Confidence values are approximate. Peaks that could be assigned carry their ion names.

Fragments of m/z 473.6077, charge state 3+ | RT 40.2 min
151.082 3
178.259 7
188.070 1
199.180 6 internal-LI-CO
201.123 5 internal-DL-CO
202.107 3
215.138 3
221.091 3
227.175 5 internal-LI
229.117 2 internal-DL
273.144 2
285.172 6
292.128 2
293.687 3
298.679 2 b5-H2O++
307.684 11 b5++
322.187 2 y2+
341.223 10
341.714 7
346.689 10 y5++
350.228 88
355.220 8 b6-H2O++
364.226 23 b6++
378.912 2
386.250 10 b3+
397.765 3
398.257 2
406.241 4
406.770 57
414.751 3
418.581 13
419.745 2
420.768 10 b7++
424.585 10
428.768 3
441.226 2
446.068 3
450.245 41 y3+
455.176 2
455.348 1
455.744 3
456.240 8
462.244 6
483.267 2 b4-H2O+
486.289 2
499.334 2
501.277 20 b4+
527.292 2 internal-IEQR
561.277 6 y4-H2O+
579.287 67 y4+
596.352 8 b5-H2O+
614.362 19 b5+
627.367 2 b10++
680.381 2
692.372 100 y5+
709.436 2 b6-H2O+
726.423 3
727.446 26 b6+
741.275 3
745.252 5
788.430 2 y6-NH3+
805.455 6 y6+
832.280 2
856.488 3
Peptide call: RTKDLIIEQRF (very strong)
Calculated mass: 1417.8041 Da
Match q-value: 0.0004
From protein: Vigilin (HDLBP, Q00341)
Observed mass: 1417.801 Da
Order not shown by the fragments: R1-K3

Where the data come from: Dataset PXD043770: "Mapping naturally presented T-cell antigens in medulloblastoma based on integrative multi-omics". The sample under study is from Homo sapiens. Tissue lysed in CHAPS buffer; HLA-I (W6/32) and HLA-II (Tü39/L243) immunoaffinity purification, TFA elution, ultrafiltration; some ZipTip C18 desalted, others direct injection; label-free DDA on Orbitrap Fusion Lumos. Conditions of this sample: material: brain tumor tissue; clinical group: medulloblastoma; extract: HLA class I immunoprecipitation (W6/32). No protease was added before measurement. The peptide ions were fragmented by CID; the mass spectrometer was Orbitrap Fusion Lumos.